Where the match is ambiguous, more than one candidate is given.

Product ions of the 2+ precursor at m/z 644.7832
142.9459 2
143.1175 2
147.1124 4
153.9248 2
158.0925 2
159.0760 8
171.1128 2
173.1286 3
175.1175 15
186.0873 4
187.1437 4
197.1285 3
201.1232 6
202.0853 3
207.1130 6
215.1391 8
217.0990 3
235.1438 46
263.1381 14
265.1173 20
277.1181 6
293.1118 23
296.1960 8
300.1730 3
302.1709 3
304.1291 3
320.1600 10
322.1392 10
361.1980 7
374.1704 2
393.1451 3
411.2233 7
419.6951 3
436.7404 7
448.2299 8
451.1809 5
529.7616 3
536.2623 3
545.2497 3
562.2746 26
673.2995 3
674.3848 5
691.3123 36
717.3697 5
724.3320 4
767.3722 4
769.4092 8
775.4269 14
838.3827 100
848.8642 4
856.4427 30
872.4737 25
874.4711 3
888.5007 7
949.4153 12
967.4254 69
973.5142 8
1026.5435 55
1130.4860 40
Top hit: SAYEFENSWR (very strong)
PTMs: none | Precursor error: -0.1 ppm | Intensity explained: 55% | Bonds covered: 8 of 9 | Stretches of unproven order: S1-A2
Identified fragments:
838.3827: y6
967.4254: y7
1130.4860: y8
691.3123: y5
562.2746: y4
293.1118: YE internal
265.1173: YE-CO internal
175.1175: y1
949.4153: y7-H2O
322.1392: b3
159.0760: b2
448.2299: y3
361.1980: y2
277.1181: EF internal
451.1809: b4
673.2995: y5-H2O
304.1291: b3-H2O
545.2497: y4-NH3
419.6951: y6++
158.0925: y1-NH3
Looks chimeric with: YVGLSSTGITYK [z=2] - y1 147.1124, b2 263.1381, b3 320.1600, y3 411.2233, y7 769.4092, y8 856.4427, y10 1026.5435

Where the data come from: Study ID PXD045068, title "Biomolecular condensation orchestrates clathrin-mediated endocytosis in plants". This one is from Arabidopsis thaliana. Sample details: strain: PSB-D; material: cell suspension culture. Digestion was done with trypsin. Mass spectrometer used: Q Exactive.